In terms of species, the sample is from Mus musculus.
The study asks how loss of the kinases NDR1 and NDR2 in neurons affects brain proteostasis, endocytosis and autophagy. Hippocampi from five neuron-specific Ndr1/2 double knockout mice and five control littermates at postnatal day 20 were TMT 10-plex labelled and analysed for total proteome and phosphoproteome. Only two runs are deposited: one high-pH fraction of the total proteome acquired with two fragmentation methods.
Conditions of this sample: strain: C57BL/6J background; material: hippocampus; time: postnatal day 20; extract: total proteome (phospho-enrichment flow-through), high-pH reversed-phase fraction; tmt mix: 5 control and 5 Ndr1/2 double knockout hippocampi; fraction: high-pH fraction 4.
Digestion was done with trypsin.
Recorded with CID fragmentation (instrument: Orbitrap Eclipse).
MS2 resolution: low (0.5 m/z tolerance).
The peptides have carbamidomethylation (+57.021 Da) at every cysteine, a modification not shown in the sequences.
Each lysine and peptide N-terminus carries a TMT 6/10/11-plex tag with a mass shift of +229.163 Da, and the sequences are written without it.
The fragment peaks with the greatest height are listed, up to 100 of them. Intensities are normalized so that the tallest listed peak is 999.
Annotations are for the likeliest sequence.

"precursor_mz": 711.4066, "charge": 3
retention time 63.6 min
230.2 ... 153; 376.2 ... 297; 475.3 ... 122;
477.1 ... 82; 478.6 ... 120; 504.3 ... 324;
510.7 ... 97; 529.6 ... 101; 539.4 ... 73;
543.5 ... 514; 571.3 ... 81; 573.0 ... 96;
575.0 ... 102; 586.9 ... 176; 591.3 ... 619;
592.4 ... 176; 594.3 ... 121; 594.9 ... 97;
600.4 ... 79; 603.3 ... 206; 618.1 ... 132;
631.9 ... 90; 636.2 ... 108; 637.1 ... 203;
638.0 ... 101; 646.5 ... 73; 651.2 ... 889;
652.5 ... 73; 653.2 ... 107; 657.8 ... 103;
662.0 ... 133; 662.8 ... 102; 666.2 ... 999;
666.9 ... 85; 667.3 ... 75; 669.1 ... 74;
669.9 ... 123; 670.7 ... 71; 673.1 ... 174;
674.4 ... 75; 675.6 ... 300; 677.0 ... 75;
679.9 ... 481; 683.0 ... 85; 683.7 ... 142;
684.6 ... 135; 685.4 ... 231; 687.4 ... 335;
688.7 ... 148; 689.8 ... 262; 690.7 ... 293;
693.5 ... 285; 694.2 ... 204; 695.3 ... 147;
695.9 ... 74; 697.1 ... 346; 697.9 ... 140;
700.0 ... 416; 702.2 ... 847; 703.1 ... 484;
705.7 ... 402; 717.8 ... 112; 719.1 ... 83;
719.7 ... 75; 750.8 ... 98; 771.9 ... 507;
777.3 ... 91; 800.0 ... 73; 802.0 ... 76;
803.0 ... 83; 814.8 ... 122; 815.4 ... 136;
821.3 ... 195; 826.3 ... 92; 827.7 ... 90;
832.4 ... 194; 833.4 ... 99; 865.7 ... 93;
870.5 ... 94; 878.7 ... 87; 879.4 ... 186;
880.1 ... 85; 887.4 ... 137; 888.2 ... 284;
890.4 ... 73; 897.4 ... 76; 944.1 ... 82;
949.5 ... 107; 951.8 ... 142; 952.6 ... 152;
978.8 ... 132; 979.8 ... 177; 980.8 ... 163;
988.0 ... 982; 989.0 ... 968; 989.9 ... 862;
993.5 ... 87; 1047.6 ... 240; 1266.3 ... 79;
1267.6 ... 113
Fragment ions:
m/z 376.2: y(1) +K
m/z 504.3: y(2) +Q
m/z 591.3: y(3) +S
m/z 832.4: y(5) +LQ
m/z 1047.6: y(7) +SQ
m/z 702.2: y(10)^2 +LLE
m/z 887.4: y(13)^2 +TNR
m/z 543.5: b(7)^2
m/z 586.9: b(8)^2 +S
m/z 651.2: b(9)^2 +Q
m/z 771.9: b(11)^2 +LQ
m/z 705.7: prec-H2O^3
m/z 592.4: y(3) 13C
m/z 833.4: y(5) 13C
Top hit: ETNRLLESQLQSQK [near certain, 99%]
Modified residues: only the fixed ones
Chemical formula: C85[13C]8H160N24[15N]2O30
Precursor mass error: -1.1 ppm
Matched intensity: 26%
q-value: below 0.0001
Protein: Unconventional myosin-Va (Myo5a, Q99104)
Residues: 1317-1330
Species: Mus musculus